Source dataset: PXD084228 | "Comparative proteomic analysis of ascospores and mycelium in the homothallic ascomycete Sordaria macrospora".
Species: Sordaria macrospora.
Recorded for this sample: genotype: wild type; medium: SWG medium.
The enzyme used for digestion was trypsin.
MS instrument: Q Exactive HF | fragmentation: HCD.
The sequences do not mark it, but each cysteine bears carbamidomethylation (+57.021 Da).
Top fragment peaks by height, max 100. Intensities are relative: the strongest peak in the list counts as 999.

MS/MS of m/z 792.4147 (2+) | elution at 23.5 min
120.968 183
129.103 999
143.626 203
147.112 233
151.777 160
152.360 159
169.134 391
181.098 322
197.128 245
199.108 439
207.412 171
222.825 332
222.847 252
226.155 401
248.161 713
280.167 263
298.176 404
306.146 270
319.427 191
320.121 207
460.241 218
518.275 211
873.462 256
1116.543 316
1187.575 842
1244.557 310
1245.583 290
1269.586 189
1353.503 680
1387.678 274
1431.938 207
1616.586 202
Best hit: VPTVANELNQHYAK [99%]
Modified residues: none; Chemical formula: C70H110N20O22; Precursor mass error: +2.8 ppm; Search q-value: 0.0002; Taxon: Sordaria macrospora; Observed mass: 1582.815 Da
Fragment ions: 129.103 [y1-H2O], 147.112 [y1], 169.134 [a2], 197.128 [b2], 280.167 [b3-H2O], 298.176 [b3], 518.275 [y4], 873.462 [y7], 1116.543 [y9], 1187.575 [y10], 1387.678 [y12]